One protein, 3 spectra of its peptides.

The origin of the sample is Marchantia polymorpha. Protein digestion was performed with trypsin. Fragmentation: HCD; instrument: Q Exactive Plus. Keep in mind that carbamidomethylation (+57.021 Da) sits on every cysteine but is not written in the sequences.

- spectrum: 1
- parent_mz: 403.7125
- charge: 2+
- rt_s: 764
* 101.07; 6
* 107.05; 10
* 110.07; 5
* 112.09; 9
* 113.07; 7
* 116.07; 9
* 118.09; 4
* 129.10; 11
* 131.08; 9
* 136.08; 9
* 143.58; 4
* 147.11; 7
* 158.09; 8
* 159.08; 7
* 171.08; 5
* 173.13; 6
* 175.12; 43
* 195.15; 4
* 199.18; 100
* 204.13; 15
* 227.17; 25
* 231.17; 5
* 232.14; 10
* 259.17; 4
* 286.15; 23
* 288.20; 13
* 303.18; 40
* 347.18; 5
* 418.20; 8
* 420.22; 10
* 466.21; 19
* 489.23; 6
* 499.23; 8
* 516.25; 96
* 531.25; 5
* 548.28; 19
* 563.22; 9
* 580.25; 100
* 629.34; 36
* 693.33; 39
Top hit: ILNSM(+15.99)GR
Probability: 99%
Matched peaks: 175.12 y1, 232.14 y2, 466.21 y4, 580.25 y5, 693.33 y6, 227.17 b2, 158.09 y1-NH3, 516.25 y5-CH4SO, 563.22 y5-NH3, 629.34 y6-CH4SO, 199.18 a2, 112.09 imm(R-NH3)

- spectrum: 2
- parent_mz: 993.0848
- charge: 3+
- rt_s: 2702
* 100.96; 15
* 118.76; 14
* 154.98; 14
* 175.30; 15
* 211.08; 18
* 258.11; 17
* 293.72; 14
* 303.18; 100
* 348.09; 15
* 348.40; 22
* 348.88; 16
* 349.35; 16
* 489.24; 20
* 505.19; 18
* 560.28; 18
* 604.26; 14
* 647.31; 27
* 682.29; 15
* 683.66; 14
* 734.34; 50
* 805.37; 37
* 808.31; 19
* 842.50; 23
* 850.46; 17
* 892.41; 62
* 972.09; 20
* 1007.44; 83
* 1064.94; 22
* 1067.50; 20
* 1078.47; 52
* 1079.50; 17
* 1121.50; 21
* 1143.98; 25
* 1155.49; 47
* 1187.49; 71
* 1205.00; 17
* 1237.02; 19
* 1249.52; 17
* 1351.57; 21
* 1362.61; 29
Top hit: SSTNDVSASRDELM(+15.99)EGGM(+15.99)ADSASSAADQR
Probability: 99%
Matched peaks: 303.18 y2, 489.24 y4, 560.28 y5, 647.31 y6, 734.34 y7, 805.37 y8, 892.41 y9, 1007.44 y10, 1078.47 y11, 808.31 y16²⁺, 1064.94 y20²⁺, 1143.98 y22²⁺, 1187.49 y23²⁺, 1237.02 y24²⁺, 1351.57 y26²⁺, 505.19 b5, 604.26 b6, 1249.52 b12, 1362.61 b13, 1155.49 y23-CH4SO²⁺, 258.11 b3-H2O

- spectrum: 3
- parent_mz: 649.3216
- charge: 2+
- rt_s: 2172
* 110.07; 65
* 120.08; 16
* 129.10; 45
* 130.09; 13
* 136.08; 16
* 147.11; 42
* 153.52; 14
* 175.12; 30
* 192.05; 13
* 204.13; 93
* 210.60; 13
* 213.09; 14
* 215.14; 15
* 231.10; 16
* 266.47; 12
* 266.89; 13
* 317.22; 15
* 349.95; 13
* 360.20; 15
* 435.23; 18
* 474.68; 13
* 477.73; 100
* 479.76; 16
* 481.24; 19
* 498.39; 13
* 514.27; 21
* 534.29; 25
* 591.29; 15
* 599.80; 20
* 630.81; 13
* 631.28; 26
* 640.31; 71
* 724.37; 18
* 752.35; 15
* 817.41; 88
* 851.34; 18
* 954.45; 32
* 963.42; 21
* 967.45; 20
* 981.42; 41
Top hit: ETLHGVDDNIGK
Probability: 99%
Matched peaks: 147.11 y1, 204.13 y2, 317.22 y3, 817.41 y8, 954.45 y9, 477.73 y9²⁺, 231.10 b2, 481.24 b4, 752.35 b7, 981.42 b9, 129.10 y1-H2O, 130.09 y1-NH3, 213.09 b2-H2O, 963.42 b9-H2O, 640.31 prec-H2O²⁺, 215.14 internal-TL, 110.07 imm(H)

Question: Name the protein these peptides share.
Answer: Vesicle transport v-SNARE N-terminal domain-containing protein (Mp_1g12970, A0AAF6APK3).

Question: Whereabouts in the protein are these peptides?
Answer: SSTNDVSASRDELMEGGMADSASSAADQR (91-119), ETLHGVDDNIGK (169-180), ILNSMGR (184-190).

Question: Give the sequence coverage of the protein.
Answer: 48 of 223 amino acid residues (22%).